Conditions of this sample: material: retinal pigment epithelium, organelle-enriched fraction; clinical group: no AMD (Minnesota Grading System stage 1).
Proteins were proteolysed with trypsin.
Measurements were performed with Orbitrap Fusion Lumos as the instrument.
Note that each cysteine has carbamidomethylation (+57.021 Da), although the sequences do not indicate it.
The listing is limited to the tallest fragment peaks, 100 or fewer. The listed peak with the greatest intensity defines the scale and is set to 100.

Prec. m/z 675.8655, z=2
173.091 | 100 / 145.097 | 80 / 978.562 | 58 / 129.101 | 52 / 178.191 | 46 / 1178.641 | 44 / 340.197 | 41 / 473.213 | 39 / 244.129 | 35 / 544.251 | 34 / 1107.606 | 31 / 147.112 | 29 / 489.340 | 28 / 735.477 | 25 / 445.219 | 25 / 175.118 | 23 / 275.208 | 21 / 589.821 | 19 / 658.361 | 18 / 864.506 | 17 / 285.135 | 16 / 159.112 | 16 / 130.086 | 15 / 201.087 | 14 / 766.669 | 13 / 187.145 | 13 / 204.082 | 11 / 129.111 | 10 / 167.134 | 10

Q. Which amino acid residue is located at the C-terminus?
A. Lysine (K).

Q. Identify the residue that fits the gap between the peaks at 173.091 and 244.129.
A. A residue mass of 71.037, that of alanine (A), matches the observed gap of 71.038.

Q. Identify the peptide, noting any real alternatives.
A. TAAENEFVTLKK, almost certain, 99%

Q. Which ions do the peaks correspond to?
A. y1-H2O at 129.10, y1-NH3 at 130.09, a2 at 145.10, y1 at 147.11, b2 at 173.09, int. AE at 201.09, b3 at 244.13, y2 at 275.21, y4 at 489.34, y10++ at 589.82, y6 at 735.48, y7 at 864.51, y8 at 978.56, y9 at 1107.61, y10 at 1178.64

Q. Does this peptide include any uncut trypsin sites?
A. 1 altogether: after K11.

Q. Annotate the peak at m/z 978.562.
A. The signal at m/z 978.562 is annotated y8: the last 8 residues (NEFVTLKK), charge 1+.

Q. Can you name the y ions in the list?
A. y1, y2, y4, y6, y7, y8, y9 and y10.